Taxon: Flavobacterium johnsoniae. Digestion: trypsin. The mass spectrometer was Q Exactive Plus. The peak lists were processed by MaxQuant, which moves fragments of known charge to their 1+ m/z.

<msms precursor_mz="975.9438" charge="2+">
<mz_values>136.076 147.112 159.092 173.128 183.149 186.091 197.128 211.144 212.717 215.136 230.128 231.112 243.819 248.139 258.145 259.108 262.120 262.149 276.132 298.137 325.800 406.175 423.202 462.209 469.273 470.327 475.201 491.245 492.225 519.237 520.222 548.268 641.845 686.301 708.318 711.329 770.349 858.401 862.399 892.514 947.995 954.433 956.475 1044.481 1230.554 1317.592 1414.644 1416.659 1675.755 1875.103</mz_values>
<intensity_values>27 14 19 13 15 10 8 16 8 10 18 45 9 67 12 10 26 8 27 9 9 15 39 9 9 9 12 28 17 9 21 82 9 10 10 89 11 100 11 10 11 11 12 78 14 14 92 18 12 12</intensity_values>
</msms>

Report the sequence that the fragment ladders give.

Precursor (2+) at m/z 975.9438: neutral mass 1949.873 Da.

y series, C-terminal end first, starting from the mass of water plus a proton (19.018):
y1 147.112: +128.094 = K
y? 491.245: +344.133 = a gap (residues unknown)
y? 548.268: +57.023 = G
y? 711.329: +163.061 = Y
y? 858.401: +147.072 = F
y? 1044.481: +186.080 = W
y? 1230.554: +186.073 = W
y? 1317.592: +87.038 = S
y? 1414.644: +97.052 = P
The gap from the last y ion to the whole peptide (MH+) is 536.24, which corresponds to a gap (residues unknown)

Take a proton (1.007) as the start and read the b series from the N-terminus:
b2 276.132: +275.125 = a gap, perhaps F + Q, or K + M(+15.99)
b3 423.202: +147.070 = F

The complement of y 1414.644 lies 114.04 from b 423.202: N

The steps fix (275.125 Da)FNPSWWFYG(344.133 Da)K, where a mass stands for residues that they leave open.

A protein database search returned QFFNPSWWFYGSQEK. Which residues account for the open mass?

- QF: calculated 275.127, observed 275.125
- SQE: calculated 344.133, observed 344.133
Peptide mass: 1949.874 Da (calculated).

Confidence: confident
Labelled peaks: y7 (858.401), y11 (1414.644), y6 (711.329), y5 (548.268), y8 (1044.481), a2 (248.139), b3 (423.202), y4 (491.245), b2 (276.132), Y immonium (136.076), internal FN (262.120), b4-NH3 (520.222), W immonium (159.092), b3-NH3 (406.175), y10 (1317.592), y1 (147.112), y9 (1230.554), y2-H2O (258.145), b13 (1675.755), b2-NH3 (259.108), b4-H2O (519.237)